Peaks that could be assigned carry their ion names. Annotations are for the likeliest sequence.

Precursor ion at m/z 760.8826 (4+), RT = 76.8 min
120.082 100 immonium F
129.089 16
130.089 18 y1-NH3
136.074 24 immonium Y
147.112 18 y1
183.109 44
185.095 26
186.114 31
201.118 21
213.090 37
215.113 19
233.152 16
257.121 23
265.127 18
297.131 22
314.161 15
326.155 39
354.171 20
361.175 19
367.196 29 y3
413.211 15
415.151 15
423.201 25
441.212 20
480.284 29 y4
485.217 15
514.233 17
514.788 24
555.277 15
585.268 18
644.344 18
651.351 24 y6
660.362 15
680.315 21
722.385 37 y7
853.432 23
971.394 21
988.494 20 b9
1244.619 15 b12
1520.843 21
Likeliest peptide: KKM[Oxidation]PDSDVAGQANVFIFPDLEAGNIGYK
Confidence: probable, 90%
PTMs: oxidation on M3
Theoretical neutral mass: 3039.5012 Da
Mass error: +0.0 ppm
Share of listed intensity explained: 33%
Bond coverage: 7 of 27
From protein: Phosphate acetyltransferase (pta, P77844)
Species: Corynebacterium glutamicum
Neutral mass: 3039.501 Da

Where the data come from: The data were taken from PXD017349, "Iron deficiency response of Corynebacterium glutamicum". Sample origin: Corynebacterium glutamicum ATCC 13032. Sample conditions: strain: ATCC 13032; genotype: wild type; material: cells; medium: glucose minimal medium; time: late exponential phase; treatment: regular iron; dose: 36 µM iron. Peptides were generated by digestion with trypsin. Measurements were performed with TripleTOF 6600 as the instrument.